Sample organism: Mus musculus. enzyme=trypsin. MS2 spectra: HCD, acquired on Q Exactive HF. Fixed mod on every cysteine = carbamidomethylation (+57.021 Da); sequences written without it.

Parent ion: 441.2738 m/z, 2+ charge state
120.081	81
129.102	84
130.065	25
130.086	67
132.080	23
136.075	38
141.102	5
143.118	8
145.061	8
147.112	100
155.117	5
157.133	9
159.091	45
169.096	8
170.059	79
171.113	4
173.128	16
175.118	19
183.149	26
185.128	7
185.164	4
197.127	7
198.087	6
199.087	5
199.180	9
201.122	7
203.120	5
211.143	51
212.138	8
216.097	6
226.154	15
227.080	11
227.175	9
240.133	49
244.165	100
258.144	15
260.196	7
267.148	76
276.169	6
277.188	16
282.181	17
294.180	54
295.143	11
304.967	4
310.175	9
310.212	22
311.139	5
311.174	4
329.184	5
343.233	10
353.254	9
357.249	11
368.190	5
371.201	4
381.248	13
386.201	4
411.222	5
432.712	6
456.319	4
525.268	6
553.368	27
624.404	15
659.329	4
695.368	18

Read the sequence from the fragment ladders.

The 2+ precursor ion, m/z 441.2738, has neutral mass 880.533 Da.

Beginning at water plus a proton (19.018), read the y ions from the C-terminus:
y1 147.112: +128.094 = K
y2 244.165: +97.053 = P
y3 343.233: +99.068 = V
y4 456.319: +113.086 = L/I
y5 553.368: +97.049 = P
y6 624.404: +71.036 = A
Intact peptide (MH+) less the final y ion: 257.14 = possibly A + W, or E + K, or R + T

Beginning at a proton (1.007), read the b ions from the N-terminus:
b2 145.061: +144.054 = possibly G + S
b3 258.144: +113.083 = L/I
b4 329.184: +71.040 = A

That gives (144.054 Da)LAPLVPK; these steps do not settle the rest. Leu and Ile weigh the same, so both are written L.

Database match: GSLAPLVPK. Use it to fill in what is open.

144.054: GS, 144.053 by calculation
The peptide's calculated mass is 880.538 Da.

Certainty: 0.99
Assignments:
129.102	y1-H2O
130.086	y1-NH3
145.061	b2
147.112	y1
226.154	y2-H2O
240.133	b3-H2O
244.165	y2
258.144	b3
277.188	y5^2+
282.181	int. LAP
310.212	int. PLV
311.174	b4-H2O
329.184	b4
343.233	y3
381.248	int. APLV
456.319	y4
553.368	y5
624.404	y6